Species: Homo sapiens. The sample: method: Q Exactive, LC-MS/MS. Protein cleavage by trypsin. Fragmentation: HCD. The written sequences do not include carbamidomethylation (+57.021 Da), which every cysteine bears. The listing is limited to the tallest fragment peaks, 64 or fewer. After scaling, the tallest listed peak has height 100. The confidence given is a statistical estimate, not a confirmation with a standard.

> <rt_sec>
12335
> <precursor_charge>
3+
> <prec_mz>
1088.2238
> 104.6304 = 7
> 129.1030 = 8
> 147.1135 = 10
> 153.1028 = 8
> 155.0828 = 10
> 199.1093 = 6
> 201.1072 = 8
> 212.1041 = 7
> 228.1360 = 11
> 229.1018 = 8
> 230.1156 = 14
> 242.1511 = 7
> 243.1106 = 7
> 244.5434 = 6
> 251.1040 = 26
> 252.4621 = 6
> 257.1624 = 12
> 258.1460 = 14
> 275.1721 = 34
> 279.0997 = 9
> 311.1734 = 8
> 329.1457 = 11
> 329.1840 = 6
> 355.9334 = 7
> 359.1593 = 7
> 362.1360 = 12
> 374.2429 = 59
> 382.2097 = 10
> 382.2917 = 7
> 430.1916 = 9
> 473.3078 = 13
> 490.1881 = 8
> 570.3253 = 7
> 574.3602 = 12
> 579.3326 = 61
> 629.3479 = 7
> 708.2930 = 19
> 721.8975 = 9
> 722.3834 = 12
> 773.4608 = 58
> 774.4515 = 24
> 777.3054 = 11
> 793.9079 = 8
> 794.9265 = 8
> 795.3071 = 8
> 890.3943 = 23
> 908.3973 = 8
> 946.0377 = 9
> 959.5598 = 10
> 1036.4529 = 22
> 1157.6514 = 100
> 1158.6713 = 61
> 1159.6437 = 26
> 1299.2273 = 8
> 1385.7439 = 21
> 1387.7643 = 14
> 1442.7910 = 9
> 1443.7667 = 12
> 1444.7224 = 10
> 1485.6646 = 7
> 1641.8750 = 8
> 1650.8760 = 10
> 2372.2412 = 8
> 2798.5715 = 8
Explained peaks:
ion	m/z
y1 +K	147.1135
y2 +Q	275.1721
y3 +V	374.2429
y4 +V	473.3078
y5 +T	574.3602
y7 +AQ	773.4608
y9 +SV	959.5598
y11 +PT	1157.6514
y11(2+)	579.3326
y13 +PM	1385.7439
y14 +G	1442.7910
y14(2+)	721.8975
y16(2+) +GS	793.9079
b2 +N(deam)Y	279.0997
b6	708.2930
b7 +S	795.3071
b8 +L	908.3973
b10 +GA	1036.4529
y1-H2O	129.1030
y2-H2O	257.1624
y2-NH3	258.1460
y11-H2O(2+)	570.3253
b3-H2O	362.1360
b4-H2O	490.1881
b7-H2O	777.3054
b8-H2O	890.3943
a2	251.1040
int(GP)	155.0828
int(PT)	199.1093
int(PM-CO)	201.1072
int(TQ-H2O)	212.1041
int(NL)	228.1360
int(PM)	229.1018
int(TQ)	230.1156
int(LQ)	242.1511
int(QN)	243.1106
int(NLT-H2O)	311.1734
int(QEA)	329.1457
int(NLT)	329.1840
int(TQE)	359.1593
Candidates, best first:
#1 N(deam)YTQEASLGALQNLTAGSGPMPTSVAQTVVQK (confidence 0.99)
PTMs: deamidation on N1
Chemical formula: C139H228N38O50S
Monoisotopic mass: 3261.6187 Da
Explained intensity: 71%
Protein: Plakophilin-2 (PKP2, Q99959)
Neutral mass: 3261.650 Da
Stretches of unproven order: N1-Y2, T3-A6, G9-A10, L11-A16, G17-S18, P20-M21, P22-T23, S24-V25, A26-Q27